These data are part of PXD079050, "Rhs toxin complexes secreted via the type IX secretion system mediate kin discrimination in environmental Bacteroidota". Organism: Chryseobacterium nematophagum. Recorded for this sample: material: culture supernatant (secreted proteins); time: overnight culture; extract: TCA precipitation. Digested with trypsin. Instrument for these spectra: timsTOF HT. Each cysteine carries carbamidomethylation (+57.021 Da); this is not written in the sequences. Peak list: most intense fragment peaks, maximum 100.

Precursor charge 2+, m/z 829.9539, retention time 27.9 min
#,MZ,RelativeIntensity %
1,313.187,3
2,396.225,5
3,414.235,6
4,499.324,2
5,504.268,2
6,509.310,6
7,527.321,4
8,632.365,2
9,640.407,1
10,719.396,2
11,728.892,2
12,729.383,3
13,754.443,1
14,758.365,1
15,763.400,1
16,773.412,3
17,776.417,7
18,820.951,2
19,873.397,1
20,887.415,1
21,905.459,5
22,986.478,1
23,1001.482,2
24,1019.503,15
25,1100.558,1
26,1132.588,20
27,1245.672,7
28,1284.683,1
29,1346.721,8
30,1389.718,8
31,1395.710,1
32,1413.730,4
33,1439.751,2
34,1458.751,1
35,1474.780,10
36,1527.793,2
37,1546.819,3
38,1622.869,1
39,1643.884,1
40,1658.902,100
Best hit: LAQTILNEGSKEEVK
Probability correct: 99%
Mods: none
Molecular formula: C71H123N19O26
Mass error: +2.8 ppm
Backbone bonds with an ion: 13 of 14
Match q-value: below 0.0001
Protein's organism: Chryseobacterium nematophagum
Precursor neutral mass: 1657.893 Da
Annotated peaks: 313.187 (b3), 396.225 (b4-H2O), 414.235 (b4), 499.324 (a5), 504.268 (y4), 509.310 (b5-H2O), 527.321 (b5), 632.365 (y5), 640.407 (b6), 719.396 (y6), 728.892 (y13-H2O^2+), 729.383 (y13-NH3^2+), 754.443 (b7), 773.412 (y14^2+), 776.417 (y7), 820.951 (prec-H2O^2+), 905.459 (y8), 1019.503 (y9), 1132.588 (y10), 1245.672 (y11), 1284.683 (b12), 1346.721 (y12), 1395.710 (b13-H2O), 1413.730 (b13), 1474.780 (y13), 1527.793 (y14-H2O), 1658.902 (prec)